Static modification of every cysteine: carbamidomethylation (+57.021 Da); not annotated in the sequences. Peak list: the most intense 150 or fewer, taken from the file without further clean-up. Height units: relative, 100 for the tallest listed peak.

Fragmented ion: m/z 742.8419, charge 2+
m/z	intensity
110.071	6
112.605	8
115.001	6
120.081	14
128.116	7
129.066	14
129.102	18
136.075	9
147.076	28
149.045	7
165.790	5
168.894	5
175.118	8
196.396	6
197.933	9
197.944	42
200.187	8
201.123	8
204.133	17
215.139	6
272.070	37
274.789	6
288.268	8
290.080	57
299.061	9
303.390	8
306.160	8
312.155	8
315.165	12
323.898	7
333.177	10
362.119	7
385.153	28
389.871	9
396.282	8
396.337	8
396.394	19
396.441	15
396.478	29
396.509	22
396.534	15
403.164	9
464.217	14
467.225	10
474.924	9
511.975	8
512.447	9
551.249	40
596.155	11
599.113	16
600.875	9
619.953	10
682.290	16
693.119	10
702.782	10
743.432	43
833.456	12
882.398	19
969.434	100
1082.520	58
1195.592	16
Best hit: ECILSSLMSMEGK (confidence 99%)
Precursor error: -1.9 ppm
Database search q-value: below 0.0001
Residues whose order the peaks leave open: E1-C2, S6-L7, G12-K13
Interpreted peaks: y1-H2O 129.102, LS internal 201.123, y2 204.133, b2-H2O 272.070, b2 290.080, y3-H2O 315.165, y3 333.177, b3-H2O 385.153, b3 403.164, y4 464.217, y5 551.249, y6 682.290, y8 882.398, y9 969.434, y10 1082.520, y11 1195.592

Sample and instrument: The analysed material came from Schistosoma mansoni. Sample conditions: material: esophageal fragment of adult worm; time: adult, 45 days after mouse infection. enzyme=trypsin. Acquisition was done on Q Exactive HF.